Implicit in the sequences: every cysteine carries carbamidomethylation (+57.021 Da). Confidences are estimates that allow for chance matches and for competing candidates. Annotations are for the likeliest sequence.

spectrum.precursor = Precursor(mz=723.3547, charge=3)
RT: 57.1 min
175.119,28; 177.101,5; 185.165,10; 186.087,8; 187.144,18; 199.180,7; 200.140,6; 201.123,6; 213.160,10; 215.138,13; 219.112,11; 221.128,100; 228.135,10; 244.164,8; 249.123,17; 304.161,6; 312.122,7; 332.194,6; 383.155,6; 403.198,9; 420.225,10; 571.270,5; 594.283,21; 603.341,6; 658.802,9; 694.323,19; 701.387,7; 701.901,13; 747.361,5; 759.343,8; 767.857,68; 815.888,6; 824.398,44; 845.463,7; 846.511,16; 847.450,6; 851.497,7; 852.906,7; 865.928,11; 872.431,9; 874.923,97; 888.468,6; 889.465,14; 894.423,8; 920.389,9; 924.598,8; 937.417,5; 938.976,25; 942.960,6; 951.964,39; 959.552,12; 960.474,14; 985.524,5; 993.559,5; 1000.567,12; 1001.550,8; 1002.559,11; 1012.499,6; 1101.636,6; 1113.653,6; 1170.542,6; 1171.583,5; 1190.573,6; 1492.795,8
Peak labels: a2 at 221.128, y14++ at 874.923, y12++ at 767.857, y13++ at 824.398, y15-NH3++ at 951.964, y1 at 175.119, y9++ at 594.283, y11++ at 694.323, internal-TI-CO at 187.144, b2 at 249.123, y15++ at 960.474, internal-TI at 215.138, internal-FA at 219.112, b3 at 420.225, y10++ at 658.802, y7-NH3 at 920.389, b3-NH3 at 403.198, y12-NH3++ at 759.343, internal-LS at 201.123, y9-NH3 at 1170.542, y13-NH3++ at 815.888, y7 at 937.417
Likeliest peptide: TFK(carb)TIFAEHLSEECTRR
Certainty: 90%
Chemical formula: C93H146N28O30S; Explained intensity: 62%; Backbone bonds with an ion: 9 of 16; From protein: Ribosomal protein L3 (DPMN_024036, A0A9D4LP06)

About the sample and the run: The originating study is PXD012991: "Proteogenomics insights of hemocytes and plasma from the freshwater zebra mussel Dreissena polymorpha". Species sampled: Dreissena polymorpha. The digestion used trypsin. Which instrument? Q Exactive.